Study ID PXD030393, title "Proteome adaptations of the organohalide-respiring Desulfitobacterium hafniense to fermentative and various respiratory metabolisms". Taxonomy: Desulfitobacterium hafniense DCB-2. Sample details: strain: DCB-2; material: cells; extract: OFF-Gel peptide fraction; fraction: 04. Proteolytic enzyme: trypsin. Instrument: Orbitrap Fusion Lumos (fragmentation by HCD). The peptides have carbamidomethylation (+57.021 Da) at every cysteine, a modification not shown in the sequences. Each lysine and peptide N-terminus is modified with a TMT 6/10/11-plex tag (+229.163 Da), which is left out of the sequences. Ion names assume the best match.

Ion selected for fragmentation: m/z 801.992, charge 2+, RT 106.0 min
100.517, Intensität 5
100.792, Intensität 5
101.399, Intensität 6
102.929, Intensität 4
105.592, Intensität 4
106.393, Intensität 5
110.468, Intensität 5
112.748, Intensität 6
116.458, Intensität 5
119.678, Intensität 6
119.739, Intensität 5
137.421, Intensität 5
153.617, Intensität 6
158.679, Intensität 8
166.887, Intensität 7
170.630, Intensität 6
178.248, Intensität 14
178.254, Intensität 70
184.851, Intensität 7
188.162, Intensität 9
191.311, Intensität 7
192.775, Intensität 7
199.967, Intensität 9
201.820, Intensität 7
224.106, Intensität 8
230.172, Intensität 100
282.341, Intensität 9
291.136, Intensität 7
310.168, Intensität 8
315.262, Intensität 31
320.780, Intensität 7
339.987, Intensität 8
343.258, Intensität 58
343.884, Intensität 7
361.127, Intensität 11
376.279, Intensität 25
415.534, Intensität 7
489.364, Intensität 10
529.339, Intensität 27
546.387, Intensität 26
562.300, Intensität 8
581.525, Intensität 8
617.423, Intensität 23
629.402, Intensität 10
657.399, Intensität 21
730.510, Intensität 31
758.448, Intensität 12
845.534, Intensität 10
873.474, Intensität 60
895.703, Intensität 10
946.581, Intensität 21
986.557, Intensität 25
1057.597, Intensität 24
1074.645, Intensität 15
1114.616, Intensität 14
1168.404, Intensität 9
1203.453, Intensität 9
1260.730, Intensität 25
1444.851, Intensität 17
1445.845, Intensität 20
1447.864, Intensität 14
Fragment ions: y(1) = 376.279 | y(2) = 489.364 | y(3) = 546.387 | y(4) = 617.423 | y(5) = 730.510 | y(6) = 845.534 | y(7) = 946.581 | y(8) = 1074.645 | y(9) = 1260.730 | b(1) = 343.258 | b(2) = 529.339 | b(3) = 657.399 | b(4) = 758.448 | b(5) = 873.474 | b(6) = 986.557 | b(7) = 1057.597 | b(8) = 1114.616 | a(1) = 315.262 | a(3) = 629.402 | whole tag = 230.172
Hits:
  LWQTDLAGLK (99%)
Modifications: only the fixed ones; Molecular formula: C69[13C]8H125N15[15N]2O19; Share of listed intensity explained: 60%; Bond coverage: 9 of 9; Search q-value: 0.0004; Precursor neutral mass: 1601.969 Da